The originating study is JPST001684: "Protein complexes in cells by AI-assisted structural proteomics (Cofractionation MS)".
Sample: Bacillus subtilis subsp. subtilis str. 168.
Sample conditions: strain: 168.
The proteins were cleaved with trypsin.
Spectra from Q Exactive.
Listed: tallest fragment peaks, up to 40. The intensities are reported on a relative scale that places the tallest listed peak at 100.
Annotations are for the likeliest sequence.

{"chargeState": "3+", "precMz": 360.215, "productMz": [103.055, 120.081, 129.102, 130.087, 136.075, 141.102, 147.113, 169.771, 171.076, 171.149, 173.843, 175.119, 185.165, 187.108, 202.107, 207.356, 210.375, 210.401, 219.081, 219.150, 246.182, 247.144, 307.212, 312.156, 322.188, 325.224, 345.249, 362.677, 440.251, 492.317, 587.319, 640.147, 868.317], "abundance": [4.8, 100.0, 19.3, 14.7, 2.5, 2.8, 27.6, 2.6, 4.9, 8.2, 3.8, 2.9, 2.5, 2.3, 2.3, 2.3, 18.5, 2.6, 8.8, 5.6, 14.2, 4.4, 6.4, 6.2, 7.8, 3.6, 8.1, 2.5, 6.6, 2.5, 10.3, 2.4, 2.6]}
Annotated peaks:
  147.113 y1+
  246.182 y2+
  345.249 y3+
  492.317 y4+
  325.224 b3+
  440.251 b4+
  587.319 b5+
  129.102 y1-H2O+
  130.087 y1-NH3+
  307.212 b3-H2O+
  219.150 int. FV-CO
  247.144 int. FV
  312.156 int. PVD
  120.081 immonium F
Sequences that fit:
1. KPVDFFVVK (0.99)
Modifications: none
Theoretical neutral mass: 1077.6223 Da
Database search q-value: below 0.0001
Organism: Bacillus subtilis
Order not fixed by the main ion series: K1-V3